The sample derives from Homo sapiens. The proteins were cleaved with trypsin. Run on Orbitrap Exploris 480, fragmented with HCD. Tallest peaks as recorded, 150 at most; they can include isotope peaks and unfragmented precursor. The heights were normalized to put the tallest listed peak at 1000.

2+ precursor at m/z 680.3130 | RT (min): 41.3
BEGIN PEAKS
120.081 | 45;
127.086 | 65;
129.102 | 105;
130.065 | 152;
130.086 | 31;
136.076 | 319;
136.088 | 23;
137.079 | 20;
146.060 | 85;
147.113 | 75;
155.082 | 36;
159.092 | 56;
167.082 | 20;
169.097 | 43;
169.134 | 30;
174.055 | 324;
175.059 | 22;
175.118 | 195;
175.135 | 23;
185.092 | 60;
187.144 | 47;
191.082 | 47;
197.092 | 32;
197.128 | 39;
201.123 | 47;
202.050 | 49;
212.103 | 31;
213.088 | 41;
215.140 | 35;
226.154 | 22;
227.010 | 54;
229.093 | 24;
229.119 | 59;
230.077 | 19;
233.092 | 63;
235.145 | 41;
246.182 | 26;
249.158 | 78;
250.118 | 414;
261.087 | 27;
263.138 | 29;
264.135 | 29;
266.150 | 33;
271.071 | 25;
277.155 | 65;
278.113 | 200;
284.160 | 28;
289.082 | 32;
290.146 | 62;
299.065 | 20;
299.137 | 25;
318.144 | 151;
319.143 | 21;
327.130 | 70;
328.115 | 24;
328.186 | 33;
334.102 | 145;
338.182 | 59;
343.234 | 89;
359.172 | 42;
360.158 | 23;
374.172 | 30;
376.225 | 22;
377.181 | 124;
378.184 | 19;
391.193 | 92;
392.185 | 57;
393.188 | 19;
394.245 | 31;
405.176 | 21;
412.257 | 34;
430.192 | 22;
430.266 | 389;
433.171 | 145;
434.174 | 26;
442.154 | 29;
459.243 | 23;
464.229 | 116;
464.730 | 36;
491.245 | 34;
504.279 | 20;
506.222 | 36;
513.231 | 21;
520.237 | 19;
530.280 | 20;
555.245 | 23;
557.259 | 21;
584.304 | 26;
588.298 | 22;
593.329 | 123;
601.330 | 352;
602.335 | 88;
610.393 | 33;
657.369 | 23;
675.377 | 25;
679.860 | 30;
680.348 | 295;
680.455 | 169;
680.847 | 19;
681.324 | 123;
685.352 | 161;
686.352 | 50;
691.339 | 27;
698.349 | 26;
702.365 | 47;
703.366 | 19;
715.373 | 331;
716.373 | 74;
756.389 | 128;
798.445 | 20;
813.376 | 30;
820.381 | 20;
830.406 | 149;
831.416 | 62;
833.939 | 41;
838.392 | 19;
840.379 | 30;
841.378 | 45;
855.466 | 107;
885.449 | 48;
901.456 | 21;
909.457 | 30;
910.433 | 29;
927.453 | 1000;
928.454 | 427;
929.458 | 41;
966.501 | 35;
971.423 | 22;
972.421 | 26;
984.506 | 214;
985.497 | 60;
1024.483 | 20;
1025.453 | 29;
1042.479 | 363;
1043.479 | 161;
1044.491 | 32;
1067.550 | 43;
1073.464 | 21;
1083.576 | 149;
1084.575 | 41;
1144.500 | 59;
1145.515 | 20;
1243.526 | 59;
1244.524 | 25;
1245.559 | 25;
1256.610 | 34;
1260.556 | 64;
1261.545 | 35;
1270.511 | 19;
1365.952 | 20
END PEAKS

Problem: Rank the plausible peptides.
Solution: VW[Dioxidation]DPDNPLTDR
Probability: 90%

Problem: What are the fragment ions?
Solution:
ion	m/z
y(1) +R	175.118
y(2) +D	290.146
y(3) +T	391.193
y(4) +L	504.279
y(5) +P	601.330
y(6) +N	715.373
y(7) +D	830.406
y(8) +P	927.453
y(8) 2+	464.229
y(9) +D	1042.479
y(10) +W[Dioxidation]	1260.556
b(2) +VW[Dioxidation]	318.144
b(3) +D	433.171
y(5)-NH3	584.304
y(6)-NH3	698.349
y(7)-NH3	813.376
y(8)-NH3	910.433
y(9)-NH3	1025.453
y(9)-NH3 2+	513.231
y(10)-NH3	1243.526
a(3)	405.176
int. PDN	327.130
int. DPD	328.115
int. DPDN	442.154
immonium W	159.092
b(3) isotope	434.174
y(8) 2+ isotope	464.730
y(5) isotope	602.335
y(6) isotope	716.373
y(7) isotope	831.416
y(8) isotope	928.454
y(8) 2nd isotope	929.458
y(9) isotope	1043.479
y(9) 2nd isotope	1044.491
y(10)-NH3 isotope	1244.524

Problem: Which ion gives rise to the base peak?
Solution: m/z 927.453 is labelled y(8), which refers to the last 8 residues (PDNPLTDR), charge 1+.

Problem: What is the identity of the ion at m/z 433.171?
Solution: The peak at m/z 433.171 is b(3): the first 3 residues (VWD), charge 1+.

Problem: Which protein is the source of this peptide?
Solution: Metastasis-associated protein MTA2 (MTA2, O94776), residues 178 to 188.